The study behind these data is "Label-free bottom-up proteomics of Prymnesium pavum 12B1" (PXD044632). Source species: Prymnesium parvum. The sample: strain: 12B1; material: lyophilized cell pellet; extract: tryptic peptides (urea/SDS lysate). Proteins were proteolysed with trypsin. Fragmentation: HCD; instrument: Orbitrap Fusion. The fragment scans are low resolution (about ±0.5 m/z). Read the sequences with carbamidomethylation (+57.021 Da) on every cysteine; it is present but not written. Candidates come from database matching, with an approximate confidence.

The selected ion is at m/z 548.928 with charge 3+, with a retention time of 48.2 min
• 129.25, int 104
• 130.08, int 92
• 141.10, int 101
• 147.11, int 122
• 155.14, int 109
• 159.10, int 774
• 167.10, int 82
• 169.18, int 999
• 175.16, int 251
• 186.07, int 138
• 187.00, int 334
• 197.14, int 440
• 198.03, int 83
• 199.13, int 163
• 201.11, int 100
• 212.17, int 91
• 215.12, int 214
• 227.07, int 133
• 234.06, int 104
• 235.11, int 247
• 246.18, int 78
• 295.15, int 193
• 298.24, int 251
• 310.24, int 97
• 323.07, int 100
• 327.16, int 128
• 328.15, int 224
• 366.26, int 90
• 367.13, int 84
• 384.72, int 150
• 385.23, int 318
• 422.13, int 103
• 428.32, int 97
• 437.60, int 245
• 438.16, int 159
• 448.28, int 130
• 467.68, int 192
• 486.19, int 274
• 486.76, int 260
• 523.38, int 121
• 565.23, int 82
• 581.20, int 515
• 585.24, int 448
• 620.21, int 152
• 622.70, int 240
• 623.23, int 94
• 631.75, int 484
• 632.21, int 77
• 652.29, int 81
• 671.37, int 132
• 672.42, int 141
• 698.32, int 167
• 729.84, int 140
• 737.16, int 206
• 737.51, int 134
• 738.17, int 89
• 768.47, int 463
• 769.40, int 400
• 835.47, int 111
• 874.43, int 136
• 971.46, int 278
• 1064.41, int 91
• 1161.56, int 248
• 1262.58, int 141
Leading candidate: SVPVTPNDHIYCSR
P(correct): 99%
Modifications: only the fixed ones
Elemental formula: C70H109N21O23S
Explained intensity: 37%
Bonds covered: 9 of 13
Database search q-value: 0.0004
Organism: Prymnesium parvum
Ions assigned: 159.10: a2+ | 169.18: b2-H2O+ | 175.16: y1+ | 187.00: b2+ | 422.13: y3+ | 581.20: y9++ or b6+ | 585.24: y4+ | 631.75: y10++ | 698.32: y5+ | 729.84: y12++ | 835.47: y6+ | 1064.41: y8+ | 1161.56: y9+ | 1262.58: y10+